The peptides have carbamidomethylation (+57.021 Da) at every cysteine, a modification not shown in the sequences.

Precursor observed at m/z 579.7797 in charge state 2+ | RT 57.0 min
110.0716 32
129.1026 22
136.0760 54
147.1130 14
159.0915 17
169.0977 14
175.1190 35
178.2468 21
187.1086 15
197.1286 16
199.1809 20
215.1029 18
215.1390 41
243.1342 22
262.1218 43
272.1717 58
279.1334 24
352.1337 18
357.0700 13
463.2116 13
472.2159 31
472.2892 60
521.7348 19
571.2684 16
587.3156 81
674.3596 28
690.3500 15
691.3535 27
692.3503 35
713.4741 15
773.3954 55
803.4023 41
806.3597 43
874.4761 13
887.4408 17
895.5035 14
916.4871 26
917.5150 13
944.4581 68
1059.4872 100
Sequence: VN[Deamidated]GNWDSLPR [confident, 99%]
Mods: deamidation on N2
Formula: C50H75N15O17
Mass error: -1.5 ppm
Matched intensity: 46%
Bonds covered: 8 of 9
Peak annotations:
110.0716 32 unknown
129.1026 22 unknown
136.0760 54 unknown
147.1130 14 unknown
159.0915 17 W immonium
169.0977 14 unknown
175.1190 35 y1
178.2468 21 unknown
187.1086 15 a2
197.1286 16 unknown
199.1809 20 unknown
215.1029 18 b2
215.1390 41 unknown
243.1342 22 unknown
262.1218 43 unknown
272.1717 58 y2
279.1334 24 unknown
352.1337 18 unknown
357.0700 13 unknown
463.2116 13 unknown
472.2159 31 unknown
472.2892 60 y4
521.7348 19 y9-NH3²⁺
571.2684 16 parent-NH3²⁺
587.3156 81 y5
674.3596 28 unknown
690.3500 15 unknown
691.3535 27 unknown
692.3503 35 unknown
713.4741 15 unknown
773.3954 55 y6
803.4023 41 unknown
806.3597 43 unknown
874.4761 13 unknown
887.4408 17 y7
895.5035 14 unknown
916.4871 26 unknown
917.5150 13 unknown
944.4581 68 y8
1059.4872 100 y9

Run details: Species of origin: Moorella thermoacetica ATCC 39073. The sample: strain: ATCC 39073. Protease used: trypsin. These are HCD spectra acquired on Orbitrap Fusion Lumos.